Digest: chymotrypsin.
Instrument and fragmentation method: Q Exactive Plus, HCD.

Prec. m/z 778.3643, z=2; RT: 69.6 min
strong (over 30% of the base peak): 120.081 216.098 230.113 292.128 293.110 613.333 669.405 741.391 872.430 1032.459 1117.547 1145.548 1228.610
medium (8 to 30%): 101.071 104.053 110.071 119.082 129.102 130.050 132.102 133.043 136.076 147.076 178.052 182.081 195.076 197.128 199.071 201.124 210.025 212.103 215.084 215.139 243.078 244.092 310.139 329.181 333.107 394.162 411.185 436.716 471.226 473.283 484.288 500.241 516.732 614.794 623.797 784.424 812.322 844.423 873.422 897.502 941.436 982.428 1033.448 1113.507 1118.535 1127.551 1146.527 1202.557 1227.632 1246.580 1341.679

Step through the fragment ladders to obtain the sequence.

Charge 2+ and m/z 778.3643 put the neutral mass of the precursor at 1554.714 Da.

Stepping through the y ions from the C-terminus, beginning from water plus a proton (19.018):
y1 182.081: +163.063 = Y
y2 310.139: +128.058 = Q
y3 411.185: +101.046 = T
From the end of the y ladder to the whole peptide (MH+): 1144.54 = a gap that this step does not resolve

b ions read from the N-terminal end; the starting point is a proton (1.007):
b ion 484.288: +483.281 = a gap that this step does not resolve
b ion 613.333: +129.045 = E
b ion 741.391: +128.058 = Q
b ion 872.430: +131.039 = M
b ion 1032.459: +160.029 = C(+57.02)
b ion 1145.548: +113.089 = L/I
b ion 1246.580: +101.032 = T
How far from the last b ion to MH+ minus water? 291.13 = perhaps Q + Y (order unknown)

That gives <483.281>EQMC[Carbamidomethyl]LTQY; these steps do not settle the rest. Leu and Ile weigh the same, so both are written L.

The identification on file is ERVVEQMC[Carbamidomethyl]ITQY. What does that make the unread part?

483.281 Da is ERVV, whose residues add up to 483.281.
Peptide mass: 1554.717 Da (calculated).

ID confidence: 99%
Interpreted peaks:
y1 +Y	182.081
y2 +Q	310.139
y3 +T	411.185
b4	484.288
b5 +E	613.333
b6 +Q	741.391
b7 +M	872.430
b7 2+	436.716
b8 +C[Carbamidomethyl]	1032.459
b8 2+	516.732
b9 +I	1145.548
b10 +T	1246.580
b10 2+	623.797
y2-H2O	292.128
y2-NH3	293.110
y3-NH3	394.162
b9-H2O	1127.551
b10-H2O 2+	614.794
a9	1117.547
Q immonium	101.071
M immonium	104.053
C(cam) immonium	133.043
Y immonium	136.076